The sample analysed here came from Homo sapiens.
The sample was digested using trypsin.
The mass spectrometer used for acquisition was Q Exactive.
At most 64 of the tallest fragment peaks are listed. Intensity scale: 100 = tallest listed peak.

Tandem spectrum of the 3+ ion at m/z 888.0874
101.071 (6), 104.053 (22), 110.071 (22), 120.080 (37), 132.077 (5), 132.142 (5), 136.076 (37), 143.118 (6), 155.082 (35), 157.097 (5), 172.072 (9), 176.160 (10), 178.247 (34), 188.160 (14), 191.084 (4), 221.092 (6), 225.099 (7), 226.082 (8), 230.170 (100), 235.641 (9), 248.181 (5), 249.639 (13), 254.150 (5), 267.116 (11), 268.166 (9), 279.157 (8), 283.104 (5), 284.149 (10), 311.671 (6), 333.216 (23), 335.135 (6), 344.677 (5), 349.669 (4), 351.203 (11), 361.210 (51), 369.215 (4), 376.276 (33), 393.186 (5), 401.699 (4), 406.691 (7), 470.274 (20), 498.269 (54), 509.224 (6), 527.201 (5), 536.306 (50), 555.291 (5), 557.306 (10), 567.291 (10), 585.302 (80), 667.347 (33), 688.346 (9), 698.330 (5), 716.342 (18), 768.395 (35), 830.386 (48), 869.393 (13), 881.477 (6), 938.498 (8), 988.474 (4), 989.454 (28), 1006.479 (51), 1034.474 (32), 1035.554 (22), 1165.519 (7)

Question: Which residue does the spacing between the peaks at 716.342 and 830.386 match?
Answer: The two peaks differ by 114.044; this matches asparagine (N), residue mass 114.043.

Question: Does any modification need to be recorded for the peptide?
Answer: Reportable modification: yes; a TMT 6/10/11-plex tag on the N-terminus, carbamidomethylation on C18 and a TMT 6/10/11-plex tag on K19.

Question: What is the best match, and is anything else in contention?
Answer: (+229.16)-MHSMNGFMYGNQPGLTMC(+57.02)K(+229.16)
Posterior probability: 0.99

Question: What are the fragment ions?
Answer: 376.276 y1, 536.306 y2, 667.347 y3, 768.395 y4, 881.477 y5, 938.498 y6, 1035.554 y7, 361.210 b1, 498.269 b2, 249.639 b2^2, 585.302 b3, 716.342 b4, 830.386 b5, 1034.474 b7, 1165.519 b8, 567.291 b3-H2O, 284.149 b3-H2O^2, 698.330 b4-H2O, 349.669 b4-H2O^2, 406.691 b5-H2O^2, 869.393 b6-H2O, 509.224 b7-NH3^2, 989.454 b16-H2O^2, 333.216 a1, 470.274 a2, 557.306 a3, 688.346 a4, 1006.479 a7, 155.082 PG internal, 172.072 NG internal, 221.092 YG internal, 225.099 HS internal, 268.166 PGL internal, 335.135 YGN internal, 369.215 PGLT internal, 101.071 Q immonium, 104.053 M immonium, 110.071 H immonium, 120.080 F immonium, 136.076 Y immonium, 230.170 whole tag

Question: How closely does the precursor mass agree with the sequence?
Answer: Computed m/z 888.0873, giving +0.1 ppm error.